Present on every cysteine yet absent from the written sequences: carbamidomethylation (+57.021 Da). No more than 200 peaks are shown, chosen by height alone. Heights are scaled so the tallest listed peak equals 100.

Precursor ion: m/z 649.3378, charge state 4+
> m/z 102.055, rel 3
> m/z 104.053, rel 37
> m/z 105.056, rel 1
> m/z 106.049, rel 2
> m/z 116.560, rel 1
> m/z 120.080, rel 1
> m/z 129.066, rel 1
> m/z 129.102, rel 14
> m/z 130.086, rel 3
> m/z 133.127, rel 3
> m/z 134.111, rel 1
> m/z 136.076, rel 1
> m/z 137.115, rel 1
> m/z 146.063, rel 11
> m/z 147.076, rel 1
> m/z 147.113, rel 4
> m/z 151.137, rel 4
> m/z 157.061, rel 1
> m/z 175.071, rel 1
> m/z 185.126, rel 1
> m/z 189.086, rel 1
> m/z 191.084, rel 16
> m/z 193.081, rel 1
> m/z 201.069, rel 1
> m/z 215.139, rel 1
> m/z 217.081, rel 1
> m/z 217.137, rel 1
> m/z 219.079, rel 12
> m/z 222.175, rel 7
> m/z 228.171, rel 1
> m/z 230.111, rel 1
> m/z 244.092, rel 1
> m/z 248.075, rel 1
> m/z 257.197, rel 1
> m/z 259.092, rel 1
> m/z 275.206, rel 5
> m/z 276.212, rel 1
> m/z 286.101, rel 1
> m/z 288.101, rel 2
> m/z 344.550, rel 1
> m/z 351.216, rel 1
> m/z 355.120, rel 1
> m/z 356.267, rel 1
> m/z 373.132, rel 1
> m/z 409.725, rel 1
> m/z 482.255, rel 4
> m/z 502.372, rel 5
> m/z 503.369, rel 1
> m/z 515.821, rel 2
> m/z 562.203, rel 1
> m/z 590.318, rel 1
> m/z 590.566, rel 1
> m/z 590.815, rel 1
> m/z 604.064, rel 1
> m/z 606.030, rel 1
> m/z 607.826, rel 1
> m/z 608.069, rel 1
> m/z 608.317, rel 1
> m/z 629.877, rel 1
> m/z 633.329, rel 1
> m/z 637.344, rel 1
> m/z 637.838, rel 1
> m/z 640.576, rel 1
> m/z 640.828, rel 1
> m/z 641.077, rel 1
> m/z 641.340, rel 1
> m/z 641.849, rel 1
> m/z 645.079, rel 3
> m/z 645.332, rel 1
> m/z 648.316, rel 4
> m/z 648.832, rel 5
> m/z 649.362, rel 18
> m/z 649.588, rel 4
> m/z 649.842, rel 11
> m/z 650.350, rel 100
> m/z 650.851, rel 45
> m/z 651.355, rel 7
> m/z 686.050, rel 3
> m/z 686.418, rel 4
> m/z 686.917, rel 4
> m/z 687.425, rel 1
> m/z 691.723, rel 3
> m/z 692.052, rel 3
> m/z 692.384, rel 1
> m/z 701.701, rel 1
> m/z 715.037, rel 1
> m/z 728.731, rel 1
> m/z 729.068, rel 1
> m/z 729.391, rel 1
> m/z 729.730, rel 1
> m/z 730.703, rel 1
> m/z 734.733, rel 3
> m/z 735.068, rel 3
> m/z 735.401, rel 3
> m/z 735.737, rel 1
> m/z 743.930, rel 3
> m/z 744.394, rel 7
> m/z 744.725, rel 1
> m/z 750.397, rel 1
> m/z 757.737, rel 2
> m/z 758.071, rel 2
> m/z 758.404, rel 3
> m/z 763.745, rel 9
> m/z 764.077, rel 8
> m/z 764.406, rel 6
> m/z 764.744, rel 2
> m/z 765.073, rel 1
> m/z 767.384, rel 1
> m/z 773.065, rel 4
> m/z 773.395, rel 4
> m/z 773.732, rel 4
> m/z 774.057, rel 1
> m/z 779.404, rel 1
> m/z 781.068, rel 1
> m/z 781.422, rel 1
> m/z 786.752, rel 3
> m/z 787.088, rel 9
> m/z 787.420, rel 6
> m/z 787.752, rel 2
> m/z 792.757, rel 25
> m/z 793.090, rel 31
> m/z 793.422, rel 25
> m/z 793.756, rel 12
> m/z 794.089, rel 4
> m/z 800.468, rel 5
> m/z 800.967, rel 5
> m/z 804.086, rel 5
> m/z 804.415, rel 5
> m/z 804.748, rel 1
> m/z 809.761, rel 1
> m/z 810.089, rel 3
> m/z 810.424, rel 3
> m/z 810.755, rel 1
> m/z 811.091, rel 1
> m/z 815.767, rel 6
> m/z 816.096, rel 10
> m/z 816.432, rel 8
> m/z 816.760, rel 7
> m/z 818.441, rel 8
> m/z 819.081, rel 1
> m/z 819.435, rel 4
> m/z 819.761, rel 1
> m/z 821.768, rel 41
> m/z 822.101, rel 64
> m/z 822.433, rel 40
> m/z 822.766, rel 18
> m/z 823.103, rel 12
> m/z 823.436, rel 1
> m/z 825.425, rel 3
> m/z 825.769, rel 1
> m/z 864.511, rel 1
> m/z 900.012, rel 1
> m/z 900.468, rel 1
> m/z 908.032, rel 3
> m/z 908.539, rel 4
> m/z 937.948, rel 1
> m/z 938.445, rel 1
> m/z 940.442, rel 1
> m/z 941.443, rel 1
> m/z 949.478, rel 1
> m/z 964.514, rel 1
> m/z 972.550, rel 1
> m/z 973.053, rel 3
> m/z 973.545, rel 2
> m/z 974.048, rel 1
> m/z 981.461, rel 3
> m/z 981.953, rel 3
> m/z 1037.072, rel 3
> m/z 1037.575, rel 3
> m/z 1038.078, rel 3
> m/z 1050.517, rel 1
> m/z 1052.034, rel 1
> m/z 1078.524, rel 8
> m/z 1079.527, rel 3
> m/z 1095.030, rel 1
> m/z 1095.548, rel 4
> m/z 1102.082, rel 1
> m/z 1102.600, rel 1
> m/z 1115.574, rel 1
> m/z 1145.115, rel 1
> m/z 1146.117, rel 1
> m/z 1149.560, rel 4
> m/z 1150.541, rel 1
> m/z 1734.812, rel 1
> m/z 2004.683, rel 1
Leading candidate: MSSSEEESKIDLLDRKEDVKKK
Assignment confidence: 99%
Other candidates: n/a
PTMs: none
Formula: C108H188N30O41S
Calculated monoisotopic mass: 2593.3269 Da
Bond coverage: 16 of 21
Species: Homo sapiens
Residues whose order the peaks leave open: L13-D14, R15-D18, V19-K20
Fragment matches: 147.113 (y1); 275.206 (y2); 502.372 (y4); 515.821 (y8++); 629.877 (y10++); 686.418 (y11++); 743.930 (y12++); 800.468 (y13++); 864.511 (y14++); 908.032 (y15++); 972.550 (y16++); 1037.072 (y17++); 691.723 (y17+++); 734.733 (y18+++); 1145.115 (y19++); 763.745 (y19+++); 792.757 (y20+++); 821.768 (y21+++); 219.079 (b2); 129.102 (y1-H2O); 130.086 (y1-NH3); 257.197 (y2-H2O); 201.069 (b2-H2O); 288.101 (b3-H2O); 191.084 (a2); 645.079 (parent-NH3++++); 147.076 (int(SS-CO)); 157.061 (int(SS-H2O)); 175.071 (int(SS)); 189.086 (int(SE-CO)); 217.081 (int(SE)); 228.171 (int(VK)); 259.092 (int(EE)); 356.267 (int(VKK)); 102.055 (immonium E); 104.053 (immonium M); 105.056 (immonium M iso1); 276.212 (y2 iso1); 645.332 (parent-NH3++++ iso1); 686.917 (y11++ iso1); 692.052 (y17+++ iso1); 692.384 (y17+++ iso2); 735.068 (y18+++ iso1); 735.401 (y18+++ iso2); 735.737 (y18+++ iso3); 764.077 (y19+++ iso1); 764.406 (y19+++ iso2); 764.744 (y19+++ iso3); 793.090 (y20+++ iso1); 793.422 (y20+++ iso2); 793.756 (y20+++ iso3); 800.967 (y13++ iso1); 822.101 (y21+++ iso1); 822.433 (y21+++ iso2); 822.766 (y21+++ iso3); 908.539 (y15++ iso1); 973.053 (y16++ iso1); 1037.575 (y17++ iso1); 1038.078 (y17++ iso2)

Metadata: The sample under study is from Homo sapiens. The sample: extract: whole proteome; method: triplex SILAC (light/medium/heavy), basic reversed-phase fractionation, Q Exactive; silac mix: light lenalidomide 1 uM, medium lenalidomide 10 uM, heavy DMSO; fraction: 16. The peptides come from proteins digested with trypsin. Ion dissociation was performed by HCD.